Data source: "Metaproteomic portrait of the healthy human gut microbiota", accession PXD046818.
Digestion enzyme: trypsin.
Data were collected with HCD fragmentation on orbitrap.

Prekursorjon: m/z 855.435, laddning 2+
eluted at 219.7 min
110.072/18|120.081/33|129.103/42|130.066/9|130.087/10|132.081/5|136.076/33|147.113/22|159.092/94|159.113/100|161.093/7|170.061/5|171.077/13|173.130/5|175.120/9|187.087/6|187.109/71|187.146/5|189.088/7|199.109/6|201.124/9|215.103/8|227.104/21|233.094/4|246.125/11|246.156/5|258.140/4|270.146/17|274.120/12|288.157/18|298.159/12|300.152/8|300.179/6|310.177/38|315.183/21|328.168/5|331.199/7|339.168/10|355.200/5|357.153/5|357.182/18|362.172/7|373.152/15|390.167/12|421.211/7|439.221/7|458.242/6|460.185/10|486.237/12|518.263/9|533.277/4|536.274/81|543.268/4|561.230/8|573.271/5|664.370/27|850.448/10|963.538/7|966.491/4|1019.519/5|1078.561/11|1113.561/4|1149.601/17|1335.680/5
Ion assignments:
ion	m/z
y1 +K	147.113
y2 +Y	310.177
y3 +E	439.221
y4 +P	536.274
y5 +K	664.370
y6 +W	850.448
y7 +L	963.538
y8 +D	1078.561
y9 +A	1149.601
y10 +W	1335.680
b2 +SV	187.109
b3 +T	288.157
y1-H2O	129.103
y1-NH3	130.087
y3-H2O	421.211
y4-H2O	518.263
b3-H2O	270.146
b4-H2O	357.182
a2	159.113
int. TS-CO	161.093
int. TS-H2O	171.077
int. VT-CO	173.130
int. TS	189.088
int. PE-CO	199.109
int. VT	201.124
int. PE	227.104
int. SW-CO	246.125
int. SW	274.120
int. WK	315.183
int. KPE	355.200
int. WAD	373.152
int. PEY	390.167
int. SWAD	460.185
int. WADL	486.237
immonium Y	136.076
immonium W	159.092
Best match: SVTSWADLWKPEYK
Probability: 99%
Could also be: none
PTMs: none; Monoisotopic mass: 1708.8461 Da; Backbone bonds with an ion: 12 of 13; Stretches of unproven order: S1-V2